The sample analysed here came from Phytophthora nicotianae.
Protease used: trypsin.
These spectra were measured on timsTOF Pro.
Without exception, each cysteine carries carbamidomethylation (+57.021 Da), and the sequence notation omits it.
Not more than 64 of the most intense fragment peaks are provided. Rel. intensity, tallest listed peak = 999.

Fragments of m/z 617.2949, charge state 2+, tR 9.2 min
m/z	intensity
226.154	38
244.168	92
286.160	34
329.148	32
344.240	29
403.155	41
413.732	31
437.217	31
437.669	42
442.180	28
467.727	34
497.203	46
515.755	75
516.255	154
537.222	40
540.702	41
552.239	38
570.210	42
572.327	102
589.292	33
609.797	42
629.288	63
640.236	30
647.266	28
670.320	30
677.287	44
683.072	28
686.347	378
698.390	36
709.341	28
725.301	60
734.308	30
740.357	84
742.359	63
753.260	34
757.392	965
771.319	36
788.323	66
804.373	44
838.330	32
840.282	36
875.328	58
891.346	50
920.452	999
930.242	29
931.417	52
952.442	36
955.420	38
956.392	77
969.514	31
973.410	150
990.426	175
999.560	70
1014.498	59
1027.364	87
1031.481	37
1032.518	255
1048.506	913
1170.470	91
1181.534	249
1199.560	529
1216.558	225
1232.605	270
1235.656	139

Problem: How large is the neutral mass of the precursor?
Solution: From (m/z − 1.00728) × 2 we get 1232.575 Da.

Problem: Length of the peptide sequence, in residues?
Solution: Number of residues: 11.

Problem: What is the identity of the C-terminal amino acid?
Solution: The residue is lysine (K).

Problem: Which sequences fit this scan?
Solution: GQQYANDNVPK - 99%

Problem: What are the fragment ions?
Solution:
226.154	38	y2-H2O
244.168	92	y2
286.160	34	none
329.148	32	int. DNV
344.240	29	none
403.155	41	none
413.732	31	none
437.217	31	none
437.669	42	none
442.180	28	none
467.727	34	none
497.203	46	none
515.755	75	y9-H2O++
516.255	154	none
537.222	40	none
540.702	41	none
552.239	38	none
570.210	42	none
572.327	102	none
589.292	33	none
609.797	42	none
629.288	63	none
640.236	30	none
647.266	28	none
670.320	30	none
677.287	44	none
683.072	28	none
686.347	378	y6
698.390	36	none
709.341	28	none
725.301	60	none
734.308	30	none
740.357	84	y7-NH3
742.359	63	none
753.260	34	none
757.392	965	y7
771.319	36	none
788.323	66	none
804.373	44	none
838.330	32	none
840.282	36	none
875.328	58	none
891.346	50	b8
920.452	999	y8
930.242	29	none
931.417	52	none
952.442	36	none
955.420	38	none
956.392	77	none
969.514	31	none
973.410	150	b9-NH3
990.426	175	b9
999.560	70	none
1014.498	59	none
1027.364	87	none
1031.481	37	y9-NH3
1032.518	255	none
1048.506	913	y9
1170.470	91	none
1181.534	249	none
1199.560	529	none
1216.558	225	none
1232.605	270	none
1235.656	139	none